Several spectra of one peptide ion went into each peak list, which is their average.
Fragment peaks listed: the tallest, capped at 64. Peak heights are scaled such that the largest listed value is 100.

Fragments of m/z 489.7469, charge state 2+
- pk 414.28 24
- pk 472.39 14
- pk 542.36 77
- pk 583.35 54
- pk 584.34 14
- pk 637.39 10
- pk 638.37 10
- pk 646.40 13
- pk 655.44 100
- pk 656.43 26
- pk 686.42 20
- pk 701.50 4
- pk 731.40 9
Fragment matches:
655.44 → y5+
542.36 → y4+
656.43 → y5+ 13C
637.39 → y5-H2O+
731.40 → b5+
Top hit: WHIYMTK
Est. probability: 99%
Share of listed intensity explained: 59%; Order not fixed by the main ion series: W1-H2, Y4-M5, T6-K7

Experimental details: The biological source of the sample is Zea mays. The fragments were produced by HCD. Fragments were measured at unit resolution, so match them within 0.5 m/z.